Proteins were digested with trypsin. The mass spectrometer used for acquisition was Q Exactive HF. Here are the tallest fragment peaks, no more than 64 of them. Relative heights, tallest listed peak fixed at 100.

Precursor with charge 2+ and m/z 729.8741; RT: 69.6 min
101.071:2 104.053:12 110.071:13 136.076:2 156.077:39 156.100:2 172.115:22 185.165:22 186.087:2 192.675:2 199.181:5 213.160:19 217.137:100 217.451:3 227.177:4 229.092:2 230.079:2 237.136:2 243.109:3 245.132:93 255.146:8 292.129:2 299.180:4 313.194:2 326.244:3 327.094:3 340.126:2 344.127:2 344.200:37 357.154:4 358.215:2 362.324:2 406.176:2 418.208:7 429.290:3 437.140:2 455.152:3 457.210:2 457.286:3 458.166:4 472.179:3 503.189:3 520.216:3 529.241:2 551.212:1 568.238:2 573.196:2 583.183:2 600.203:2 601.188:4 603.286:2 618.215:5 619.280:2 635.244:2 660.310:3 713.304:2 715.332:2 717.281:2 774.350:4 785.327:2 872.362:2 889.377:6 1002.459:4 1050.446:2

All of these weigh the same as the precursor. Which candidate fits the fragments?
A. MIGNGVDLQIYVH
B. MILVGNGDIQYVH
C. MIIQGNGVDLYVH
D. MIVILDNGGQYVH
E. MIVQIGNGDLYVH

Option: D; peptide: MIVILDNGGQYVH. b and y ions matched to peaks: 4 for A, 7 for B, 5 for C, 11 for D and 5 for E.

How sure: very strong, 99%
Identified fragments: a2 217.137 | b2 245.132 | y1 156.077 | b3 344.200 | internal-IV-CO 185.165 | internal-IV 213.160 | imm(H) 110.071 | imm(M) 104.053 | y2 255.146 | y3 418.208 | y8 889.377 | internal-IL-CO 199.181 | y7 774.350 | y9 1002.459 | internal-IL 227.177 | internal-NGGQ 357.154 | y6 660.310 | internal-IVI 326.244 | a4 429.290 | b4 457.286 | internal-GGQ 243.109 | y4-NH3 529.241 | y2-H2O 237.136 | y8-NH3 872.362 | internal-GQ 186.087 | internal-NGG 229.092 | internal-QY 292.129 | imm(Y) 136.076 | y5 603.286 | internal-DN 230.079 | imm(Q) 101.071